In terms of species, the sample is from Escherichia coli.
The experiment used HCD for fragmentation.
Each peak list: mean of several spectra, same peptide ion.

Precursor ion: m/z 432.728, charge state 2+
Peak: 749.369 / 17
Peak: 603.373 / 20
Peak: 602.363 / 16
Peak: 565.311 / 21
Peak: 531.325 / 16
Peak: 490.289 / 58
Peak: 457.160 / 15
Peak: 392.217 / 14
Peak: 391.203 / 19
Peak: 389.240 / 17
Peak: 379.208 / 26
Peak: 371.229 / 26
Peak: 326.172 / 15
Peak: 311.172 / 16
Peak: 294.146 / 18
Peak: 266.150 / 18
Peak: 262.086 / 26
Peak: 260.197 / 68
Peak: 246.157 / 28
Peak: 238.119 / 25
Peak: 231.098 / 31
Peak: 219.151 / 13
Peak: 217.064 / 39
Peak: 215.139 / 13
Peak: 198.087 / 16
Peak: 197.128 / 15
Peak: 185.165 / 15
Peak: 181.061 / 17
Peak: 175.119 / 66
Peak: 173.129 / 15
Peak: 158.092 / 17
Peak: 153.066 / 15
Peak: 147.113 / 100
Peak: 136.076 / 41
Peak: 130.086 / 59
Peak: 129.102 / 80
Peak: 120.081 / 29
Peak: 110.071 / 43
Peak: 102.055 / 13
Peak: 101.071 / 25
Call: M[Oxidation]NLTELK
ID confidence: almost certain
Competing matches: none
Formula: C36H65N9O13S; Source protein: Transcription termination factor Rho (rho, P0AG30)
Assigned peaks:
Peak: 749.369 / 17 "n/a"
Peak: 603.373 / 20 "y5"
Peak: 602.363 / 16 "n/a"
Peak: 565.311 / 21 "n/a"
Peak: 531.325 / 16 "n/a"
Peak: 490.289 / 58 "y4"
Peak: 457.160 / 15 "n/a"
Peak: 392.217 / 14 "n/a"
Peak: 391.203 / 19 "n/a"
Peak: 389.240 / 17 "y3"
Peak: 379.208 / 26 "n/a"
Peak: 371.229 / 26 "y3-18"
Peak: 326.172 / 15 "n/a"
Peak: 311.172 / 16 "b3-64"
Peak: 294.146 / 18 "n/a"
Peak: 266.150 / 18 "n/a"
Peak: 262.086 / 26 "b2"
Peak: 260.197 / 68 "y2"
Peak: 246.157 / 28 "n/a"
Peak: 238.119 / 25 "n/a"
Peak: 231.098 / 31 "n/a"
Peak: 219.151 / 13 "n/a"
Peak: 217.064 / 39 "n/a"
Peak: 215.139 / 13 "n/a"
Peak: 198.087 / 16 "b2-64"
Peak: 197.128 / 15 "n/a"
Peak: 185.165 / 15 "n/a"
Peak: 181.061 / 17 "n/a"
Peak: 175.119 / 66 "n/a"
Peak: 173.129 / 15 "n/a"
Peak: 158.092 / 17 "n/a"
Peak: 153.066 / 15 "n/a"
Peak: 147.113 / 100 "y1"
Peak: 136.076 / 41 "n/a"
Peak: 130.086 / 59 "y1-17"
Peak: 129.102 / 80 "y1-18"
Peak: 120.081 / 29 "n/a"
Peak: 110.071 / 43 "n/a"
Peak: 102.055 / 13 "Imm-E"
Peak: 101.071 / 25 "n/a"